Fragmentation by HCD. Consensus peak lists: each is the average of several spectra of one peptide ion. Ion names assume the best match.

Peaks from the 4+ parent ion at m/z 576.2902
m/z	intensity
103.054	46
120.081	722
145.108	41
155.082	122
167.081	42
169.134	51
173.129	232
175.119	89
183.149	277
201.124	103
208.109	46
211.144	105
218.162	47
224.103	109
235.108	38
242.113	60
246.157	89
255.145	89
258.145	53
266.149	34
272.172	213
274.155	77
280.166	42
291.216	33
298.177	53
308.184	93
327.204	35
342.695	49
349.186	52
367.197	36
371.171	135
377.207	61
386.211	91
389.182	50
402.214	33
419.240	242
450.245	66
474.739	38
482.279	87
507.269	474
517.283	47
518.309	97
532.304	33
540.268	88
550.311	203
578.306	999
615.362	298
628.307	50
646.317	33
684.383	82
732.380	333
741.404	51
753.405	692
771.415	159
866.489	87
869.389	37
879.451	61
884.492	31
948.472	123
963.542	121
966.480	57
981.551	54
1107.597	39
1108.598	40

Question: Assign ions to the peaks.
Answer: y_1 at 175.119; y_2 at 272.172; y_3 at 419.240; y_4 at 518.309; y_5 at 615.362; y_5 2+ at 308.184; y_7 at 869.389; y_9 2+ at 540.268; b_1 at 246.157; b_3 at 450.245; b_4 at 507.269; b_5 at 578.306; b_7 at 732.380; b_8 at 879.451; b_9 at 966.480; y_2-NH3 at 255.145; y_3-NH3 at 402.214; y_6-H3PO4 at 684.383; y_6-H3PO4 2+ at 342.695; y_7-H3PO4 at 771.415; y_7-H3PO4 2+ at 386.211; y_8-H3PO4 at 884.492; y_9-H3PO4 at 981.551; b_9-H2O at 948.472; a_1 at 218.162; a_5 at 550.311; internal PG at 155.082; internal SL-CO at 173.129; internal PL-CO at 183.149; internal SL at 201.124; internal PL at 211.144; internal GSP-H2O at 224.103; internal FS at 235.108; internal GSP at 242.113; internal SLG at 258.145; internal SPL-H2O at 280.166; internal SPL at 298.177; internal PGFS at 389.182; Imm-F at 120.081; intact tag at 145.108

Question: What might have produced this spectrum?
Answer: (+144.10)-TFGGAPGFSLGSPLSS(+79.97)PVFPR
Confidence: 0.98

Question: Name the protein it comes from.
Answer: Desmin (Des, P31001), residues 17 to 37.